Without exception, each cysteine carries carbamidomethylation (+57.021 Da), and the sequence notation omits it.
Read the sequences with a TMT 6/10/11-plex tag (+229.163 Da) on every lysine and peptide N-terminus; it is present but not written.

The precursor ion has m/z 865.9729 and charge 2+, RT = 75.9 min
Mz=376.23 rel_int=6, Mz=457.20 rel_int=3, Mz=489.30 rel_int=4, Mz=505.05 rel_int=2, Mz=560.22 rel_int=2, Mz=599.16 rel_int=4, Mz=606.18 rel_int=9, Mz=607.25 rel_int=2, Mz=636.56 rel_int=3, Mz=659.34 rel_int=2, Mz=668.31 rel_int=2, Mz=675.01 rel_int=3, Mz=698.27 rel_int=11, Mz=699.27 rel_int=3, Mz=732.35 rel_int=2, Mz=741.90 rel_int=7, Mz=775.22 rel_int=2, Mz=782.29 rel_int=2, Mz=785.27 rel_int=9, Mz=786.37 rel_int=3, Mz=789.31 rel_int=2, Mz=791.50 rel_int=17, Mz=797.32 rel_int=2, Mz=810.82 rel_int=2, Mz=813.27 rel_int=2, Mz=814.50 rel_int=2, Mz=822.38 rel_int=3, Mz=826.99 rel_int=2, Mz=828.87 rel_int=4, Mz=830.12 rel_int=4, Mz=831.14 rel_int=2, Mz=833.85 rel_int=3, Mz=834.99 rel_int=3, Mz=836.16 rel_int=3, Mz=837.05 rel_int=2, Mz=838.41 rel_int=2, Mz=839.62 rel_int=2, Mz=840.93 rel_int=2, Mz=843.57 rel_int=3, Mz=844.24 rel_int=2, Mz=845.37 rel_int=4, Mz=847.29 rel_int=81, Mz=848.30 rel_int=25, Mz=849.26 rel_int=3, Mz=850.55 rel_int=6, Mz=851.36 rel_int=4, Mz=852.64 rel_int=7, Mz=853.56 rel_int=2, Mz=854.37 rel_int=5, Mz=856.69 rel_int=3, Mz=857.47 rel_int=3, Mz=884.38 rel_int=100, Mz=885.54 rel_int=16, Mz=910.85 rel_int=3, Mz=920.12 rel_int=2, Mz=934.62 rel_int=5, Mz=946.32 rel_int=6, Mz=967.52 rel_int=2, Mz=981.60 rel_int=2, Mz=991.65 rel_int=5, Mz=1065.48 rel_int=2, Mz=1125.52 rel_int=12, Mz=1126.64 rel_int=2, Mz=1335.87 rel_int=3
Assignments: y5 606.18, y8 +PGS 847.29, y9 +V 946.32, b2 +QV 457.20, b5 +QAE 785.27, b6 +V 884.38, b9 +PGS 1125.52, y5 iso1 607.25, b5 iso1 786.37, y8 iso1 848.30, b6 iso1 885.54, b9 iso1 1126.64
Candidate peptides: {"QVQAEVPGSPIFVM": "80%"}
Measured neutral mass: 1729.931 Da

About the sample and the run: The sample originates from Homo sapiens. The protease here was trypsin. Peptide fragmentation: CID. Fragment m/z values are accurate only to about 0.5.